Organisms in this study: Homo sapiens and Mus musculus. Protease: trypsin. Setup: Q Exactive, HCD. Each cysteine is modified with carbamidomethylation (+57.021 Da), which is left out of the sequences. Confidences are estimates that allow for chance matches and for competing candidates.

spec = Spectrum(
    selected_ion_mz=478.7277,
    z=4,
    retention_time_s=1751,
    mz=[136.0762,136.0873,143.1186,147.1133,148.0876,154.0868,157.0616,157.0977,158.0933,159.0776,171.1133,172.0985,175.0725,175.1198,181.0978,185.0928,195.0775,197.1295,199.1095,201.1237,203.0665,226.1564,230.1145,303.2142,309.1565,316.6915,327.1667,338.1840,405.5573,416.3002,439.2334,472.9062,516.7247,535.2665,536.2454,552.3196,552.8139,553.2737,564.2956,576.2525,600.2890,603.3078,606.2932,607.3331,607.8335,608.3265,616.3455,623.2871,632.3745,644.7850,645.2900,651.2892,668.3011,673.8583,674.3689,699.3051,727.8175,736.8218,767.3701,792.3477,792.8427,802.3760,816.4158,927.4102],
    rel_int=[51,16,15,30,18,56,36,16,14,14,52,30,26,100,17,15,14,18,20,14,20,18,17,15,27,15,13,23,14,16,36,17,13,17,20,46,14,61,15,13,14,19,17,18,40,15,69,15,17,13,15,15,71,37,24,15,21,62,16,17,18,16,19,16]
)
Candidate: LPTQPSHSHCVN[Deamidated]NTYR, probability 0.98
Modified residues: deamidation on N12
Formula: C80H122N26O27S
Theoretical neutral mass: 1910.8693 Da
Precursor error: +6.4 ppm
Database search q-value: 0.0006
Protein: Kelch-like protein 22 (Klhl22, Q99JN2)
Residues: 13-28
Precursor neutral mass: 1910.882 Da
Order not fixed by the main ion series: L1-Q4, P5-S6, S8-H9
Ions assigned: 136.0762: imm Y | 158.0933: y1-NH3 | 175.1198: y1 | 309.1565: internal-PTQ-H2O | 327.1667: internal-PTQ | 338.1840: y2 | 439.2334: y3 | 535.2665: y4-H2O | 536.2454: y4-NH3 | 553.2737: y4 | 576.2525: y9²⁺ | 644.7850: y10²⁺ | 645.2900: y10²⁺+i | 668.3011: y5 | 727.8175: y12-H2O²⁺ | 736.8218: y12²⁺ | 767.3701: y6 | 792.3477: y13-NH3²⁺ | 792.8427: y13-NH3²⁺+i | 927.4102: y7